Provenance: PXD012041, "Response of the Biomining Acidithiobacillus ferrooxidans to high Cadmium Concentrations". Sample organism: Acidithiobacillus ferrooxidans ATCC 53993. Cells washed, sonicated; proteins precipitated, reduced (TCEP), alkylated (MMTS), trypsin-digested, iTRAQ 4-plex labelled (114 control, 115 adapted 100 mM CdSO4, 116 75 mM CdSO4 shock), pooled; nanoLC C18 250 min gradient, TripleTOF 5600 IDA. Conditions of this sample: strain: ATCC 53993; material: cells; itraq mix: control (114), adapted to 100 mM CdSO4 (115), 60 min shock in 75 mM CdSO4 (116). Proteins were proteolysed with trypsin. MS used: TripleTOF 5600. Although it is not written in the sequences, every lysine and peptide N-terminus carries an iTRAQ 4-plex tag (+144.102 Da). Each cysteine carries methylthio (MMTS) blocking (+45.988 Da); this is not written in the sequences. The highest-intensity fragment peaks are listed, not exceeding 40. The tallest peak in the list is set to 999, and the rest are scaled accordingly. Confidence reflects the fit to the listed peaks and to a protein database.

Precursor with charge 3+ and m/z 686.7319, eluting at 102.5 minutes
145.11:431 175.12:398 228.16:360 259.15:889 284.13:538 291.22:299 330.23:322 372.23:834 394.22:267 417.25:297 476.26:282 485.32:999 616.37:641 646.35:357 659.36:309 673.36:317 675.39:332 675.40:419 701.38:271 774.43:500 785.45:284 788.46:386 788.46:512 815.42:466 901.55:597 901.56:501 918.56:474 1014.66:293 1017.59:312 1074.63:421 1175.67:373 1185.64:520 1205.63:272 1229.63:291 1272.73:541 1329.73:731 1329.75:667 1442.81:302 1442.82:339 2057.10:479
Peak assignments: 145.11 whole tag, 175.12 y(1), 259.15 b(1), 372.23 b(2), 485.32 b(3), 616.37 b(4), 918.56 y(7), 1074.63 y(9), 1175.67 y(10), 1272.73 y(11), 1329.75 y(12), 1442.82 y(13)
Ranked matches:
1. NILMIGPTGVGKTEIAR: 99%
Modified residues: only the fixed ones; Precursor mass error: -8.3 ppm; Intensity explained: 39%; Cleavages seen: 10 of 16; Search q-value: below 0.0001; Precursor neutral mass: 2057.174 Da; Order not fixed by the main ion series: G9-V10, G11-A16